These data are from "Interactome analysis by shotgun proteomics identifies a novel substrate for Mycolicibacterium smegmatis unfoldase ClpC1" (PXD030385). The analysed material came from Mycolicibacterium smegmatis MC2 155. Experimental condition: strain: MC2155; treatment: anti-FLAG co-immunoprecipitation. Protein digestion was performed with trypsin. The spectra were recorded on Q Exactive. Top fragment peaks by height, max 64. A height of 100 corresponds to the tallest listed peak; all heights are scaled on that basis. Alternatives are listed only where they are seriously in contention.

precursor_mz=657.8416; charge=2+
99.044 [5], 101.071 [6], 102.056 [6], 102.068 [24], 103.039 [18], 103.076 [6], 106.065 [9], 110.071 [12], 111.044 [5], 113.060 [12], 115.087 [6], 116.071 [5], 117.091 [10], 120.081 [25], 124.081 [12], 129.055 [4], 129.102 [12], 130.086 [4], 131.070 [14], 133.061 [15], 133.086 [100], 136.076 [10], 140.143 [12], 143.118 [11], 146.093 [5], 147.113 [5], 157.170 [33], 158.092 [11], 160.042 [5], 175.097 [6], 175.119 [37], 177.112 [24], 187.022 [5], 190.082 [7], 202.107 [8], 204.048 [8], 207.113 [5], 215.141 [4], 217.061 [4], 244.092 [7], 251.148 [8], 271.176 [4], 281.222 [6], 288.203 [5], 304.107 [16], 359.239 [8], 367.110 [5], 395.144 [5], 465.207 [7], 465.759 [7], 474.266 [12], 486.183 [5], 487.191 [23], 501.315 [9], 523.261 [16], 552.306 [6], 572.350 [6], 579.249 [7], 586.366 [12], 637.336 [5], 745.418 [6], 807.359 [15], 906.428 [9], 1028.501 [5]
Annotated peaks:
y1 175.119
b5-18 523.261
y1-17 158.092
y3 359.239
y8(2+) 465.759
imm Q 101.071
imm E 102.056
y2 288.203
y9-17 1028.501
y2-17 271.176
Call: [Formyl]-GAIDREQSAAIR
Estimated probability: 35%
Could also be: other, probability 65%
Precursor neutral mass: 1313.669 Da